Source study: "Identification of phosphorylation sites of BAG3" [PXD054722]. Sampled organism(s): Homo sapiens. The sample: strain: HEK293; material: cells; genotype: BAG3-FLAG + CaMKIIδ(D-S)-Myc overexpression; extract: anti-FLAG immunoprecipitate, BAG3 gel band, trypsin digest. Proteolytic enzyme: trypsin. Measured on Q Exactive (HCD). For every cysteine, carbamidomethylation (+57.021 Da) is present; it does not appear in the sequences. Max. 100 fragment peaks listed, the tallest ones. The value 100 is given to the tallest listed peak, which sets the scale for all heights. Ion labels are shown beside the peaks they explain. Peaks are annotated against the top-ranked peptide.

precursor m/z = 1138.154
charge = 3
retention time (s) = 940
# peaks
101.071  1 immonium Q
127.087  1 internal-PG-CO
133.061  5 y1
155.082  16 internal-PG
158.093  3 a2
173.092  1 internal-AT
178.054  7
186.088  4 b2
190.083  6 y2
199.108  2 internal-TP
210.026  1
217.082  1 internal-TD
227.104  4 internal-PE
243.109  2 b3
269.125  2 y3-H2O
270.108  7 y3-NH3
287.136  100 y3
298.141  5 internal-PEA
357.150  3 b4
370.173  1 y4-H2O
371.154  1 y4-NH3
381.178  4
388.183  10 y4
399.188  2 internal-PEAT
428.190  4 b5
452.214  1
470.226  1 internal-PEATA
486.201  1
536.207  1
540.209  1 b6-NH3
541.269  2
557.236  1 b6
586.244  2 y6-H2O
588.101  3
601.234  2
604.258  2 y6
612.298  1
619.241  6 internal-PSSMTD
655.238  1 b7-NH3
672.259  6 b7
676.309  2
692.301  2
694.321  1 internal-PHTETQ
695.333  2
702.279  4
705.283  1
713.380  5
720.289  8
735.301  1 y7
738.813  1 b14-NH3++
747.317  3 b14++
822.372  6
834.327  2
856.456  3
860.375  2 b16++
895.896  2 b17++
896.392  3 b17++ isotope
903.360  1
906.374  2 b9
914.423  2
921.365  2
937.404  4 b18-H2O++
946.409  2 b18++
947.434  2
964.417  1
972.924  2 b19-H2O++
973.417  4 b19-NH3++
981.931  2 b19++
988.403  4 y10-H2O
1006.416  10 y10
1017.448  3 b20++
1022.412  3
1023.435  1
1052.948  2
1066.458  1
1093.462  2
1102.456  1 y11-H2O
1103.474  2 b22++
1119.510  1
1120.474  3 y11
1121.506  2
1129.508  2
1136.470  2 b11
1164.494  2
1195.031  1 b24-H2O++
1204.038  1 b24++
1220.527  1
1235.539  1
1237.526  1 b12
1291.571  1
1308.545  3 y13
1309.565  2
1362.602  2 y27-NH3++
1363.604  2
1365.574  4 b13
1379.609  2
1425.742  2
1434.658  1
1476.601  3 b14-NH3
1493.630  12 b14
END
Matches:
1. NAGNAEDPHTETQQPEATAAATSNPSSMTDTPGN, 0.99
Modifications: none
Formula: C135H210N42O60S
Monoisotopic mass: 3411.4393 Da
Intensity explained: 75%
Backbone bonds with an ion: 26 of 33
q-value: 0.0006
Neutral mass: 3411.440 Da